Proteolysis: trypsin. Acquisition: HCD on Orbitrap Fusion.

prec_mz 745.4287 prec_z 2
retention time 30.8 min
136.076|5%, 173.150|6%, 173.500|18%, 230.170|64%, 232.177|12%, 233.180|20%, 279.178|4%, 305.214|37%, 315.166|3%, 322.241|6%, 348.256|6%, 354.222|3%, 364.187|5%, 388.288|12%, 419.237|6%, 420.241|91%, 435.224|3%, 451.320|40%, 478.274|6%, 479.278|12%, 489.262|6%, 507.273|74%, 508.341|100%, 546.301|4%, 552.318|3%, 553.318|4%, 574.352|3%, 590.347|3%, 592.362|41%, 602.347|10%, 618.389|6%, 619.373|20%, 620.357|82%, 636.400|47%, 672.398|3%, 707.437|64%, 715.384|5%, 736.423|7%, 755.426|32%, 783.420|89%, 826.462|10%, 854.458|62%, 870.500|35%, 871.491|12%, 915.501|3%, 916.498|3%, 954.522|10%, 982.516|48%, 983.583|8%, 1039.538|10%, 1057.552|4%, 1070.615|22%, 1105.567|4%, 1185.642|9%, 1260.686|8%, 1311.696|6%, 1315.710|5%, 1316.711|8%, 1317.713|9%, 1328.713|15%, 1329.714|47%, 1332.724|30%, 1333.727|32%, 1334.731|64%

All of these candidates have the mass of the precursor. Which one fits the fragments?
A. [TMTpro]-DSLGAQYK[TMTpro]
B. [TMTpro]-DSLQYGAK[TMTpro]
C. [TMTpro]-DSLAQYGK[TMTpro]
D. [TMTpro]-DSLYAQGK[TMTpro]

[TMTpro]-DSLYAQGK[TMTpro], choice D.

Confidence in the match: almost certain, 99%
Fragment assignments:
* 451.32 = y1
* 508.34 = y2
* 636.40 = y3
* 707.44 = y4
* 354.22 = y4++
* 870.50 = y5
* 983.58 = y6
* 1070.62 = y7
* 420.24 = b1
* 507.27 = b2
* 620.36 = b3
* 783.42 = b4
* 854.46 = b5
* 982.52 = b6
* 1039.54 = b7
* 618.39 = y3-H2O
* 619.37 = y3-NH3
* 489.26 = b2-H2O
* 602.35 = b3-H2O
* 479.28 = a2
* 592.36 = a3
* 755.43 = a4
* 826.46 = a5
* 954.52 = a6
* 736.42 = p-H2O++
* 364.19 = internal SLY
* 435.22 = internal SLYA
* 136.08 = imm. Y
* 305.21 = tag ion